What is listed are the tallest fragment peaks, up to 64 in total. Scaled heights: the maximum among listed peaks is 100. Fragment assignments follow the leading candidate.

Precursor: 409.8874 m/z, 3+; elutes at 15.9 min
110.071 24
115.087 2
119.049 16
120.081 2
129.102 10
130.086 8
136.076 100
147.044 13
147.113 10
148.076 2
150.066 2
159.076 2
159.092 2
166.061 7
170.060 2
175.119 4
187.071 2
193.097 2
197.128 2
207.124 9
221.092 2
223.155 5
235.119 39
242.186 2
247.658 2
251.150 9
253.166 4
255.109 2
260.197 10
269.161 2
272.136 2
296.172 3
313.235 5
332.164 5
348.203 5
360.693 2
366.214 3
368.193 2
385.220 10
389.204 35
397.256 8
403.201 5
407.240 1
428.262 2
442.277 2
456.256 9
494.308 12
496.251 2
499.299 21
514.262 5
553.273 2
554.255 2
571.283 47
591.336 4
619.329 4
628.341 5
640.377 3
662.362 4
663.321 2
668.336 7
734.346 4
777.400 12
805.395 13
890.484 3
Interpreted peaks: 147.11 y1 +K; 260.20 y2 +L; 397.26 y3 +H; 494.31 y4 +P; 247.66 y4^2+; 221.09 b2 +YG; 734.35 b6; 129.10 y1-H2O; 130.09 y1-NH3; 242.19 y2-H2O; 193.10 a2; 348.20 int PHL; 385.22 int IRD; 456.26 int GEIR; 514.26 int EIRD; 110.07 imm H; 136.08 imm Y
ID: YGEIRDPHLK [fairly confident]
Modifications: none
Formula: C55H86N16O16
Error: -0.3 ppm
Matched intensity: 41%
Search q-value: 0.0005
Termini: one end was not made by the enzyme
Order not shown by the fragments: Y1-G2, E3-D6

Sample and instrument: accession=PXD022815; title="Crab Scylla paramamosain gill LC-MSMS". organism=Scylla paramamosain. Enzyme: trypsin. For these measurements the instrument was Orbitrap Fusion Lumos and fragmentation was done by HCD.